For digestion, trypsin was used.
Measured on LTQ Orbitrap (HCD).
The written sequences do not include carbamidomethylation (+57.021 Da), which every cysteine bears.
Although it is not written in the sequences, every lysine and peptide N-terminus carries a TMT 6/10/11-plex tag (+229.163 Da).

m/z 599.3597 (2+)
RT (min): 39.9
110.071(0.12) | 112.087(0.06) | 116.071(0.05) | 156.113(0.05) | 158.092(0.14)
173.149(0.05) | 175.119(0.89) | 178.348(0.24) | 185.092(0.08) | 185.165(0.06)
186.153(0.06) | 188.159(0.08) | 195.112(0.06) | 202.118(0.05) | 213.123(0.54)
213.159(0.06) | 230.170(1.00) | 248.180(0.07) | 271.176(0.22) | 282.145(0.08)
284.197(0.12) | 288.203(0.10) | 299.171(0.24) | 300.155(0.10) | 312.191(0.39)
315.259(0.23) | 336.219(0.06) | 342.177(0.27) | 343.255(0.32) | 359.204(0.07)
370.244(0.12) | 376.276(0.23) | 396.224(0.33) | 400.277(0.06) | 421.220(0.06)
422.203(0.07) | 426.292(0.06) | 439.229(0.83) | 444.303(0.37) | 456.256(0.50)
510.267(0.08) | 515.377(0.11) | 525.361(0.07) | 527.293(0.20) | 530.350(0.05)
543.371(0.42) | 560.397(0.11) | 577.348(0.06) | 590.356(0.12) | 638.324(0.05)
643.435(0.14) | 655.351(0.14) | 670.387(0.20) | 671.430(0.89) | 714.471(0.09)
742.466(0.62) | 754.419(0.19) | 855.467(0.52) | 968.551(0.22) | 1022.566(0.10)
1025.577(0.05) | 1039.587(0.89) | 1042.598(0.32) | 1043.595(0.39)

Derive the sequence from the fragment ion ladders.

For the precursor at m/z 599.3597 in charge state 2+, the neutral mass is 1196.705 Da.

y series (read from the C-terminus; start 19.018, water plus a proton):
y1 175.119: +156.101 = R
y3 359.204: +184.085 = maybe P + S; order not shown
y4 456.256: +97.052 = P
y5 527.293: +71.037 = A
y6 655.351: +128.058 = Q
y7 754.419: +99.068 = V
y8 855.467: +101.048 = T
Delta (MH+ - last y): 342.25 = L/I with the terminal +229.16

b series from the N-terminal end, starting value H+ (1.007):
b1 343.255: +342.248 = L/I with the terminal +229.16
b2 444.303: +101.048 = T
b3 543.371: +99.068 = V
b4 671.430: +128.059 = Q
b5 742.466: +71.036 = A

These steps get as far as LTVQAP(184.085 Da)R, leaving the gaps open. Each L may be isoleucine.

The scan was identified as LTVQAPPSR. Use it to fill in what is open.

184.085 = PS (calculated 184.085)
Peptide mass: 1196.708 Da (calculated).

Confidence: almost certain
Marked peaks:
- y1, 175.119
- y3, 359.204
- y4, 456.256
- y5, 527.293
- y6, 655.351
- y7, 754.419
- y8, 855.467
- b1, 343.255
- b2, 444.303
- b3, 543.371
- b4, 671.430
- b5, 742.466
- y1-NH3, 158.092
- y3-NH3, 342.177
- y4-NH3, 439.229
- y5-NH3, 510.267
- y6-NH3, 638.324
- b2-H2O, 426.292
- b3-H2O, 525.361
- a1, 315.259
- a3, 515.377
- a4, 643.435
- a5, 714.471
- precursor-H2O²⁺, 590.356
- int(PS), 185.092
- int(PP), 195.112
- int(PPS), 282.145
- int(VQA), 299.171
- int(VQAP), 396.224
- imm R-NH3, 112.087
- cleaved tag, 230.170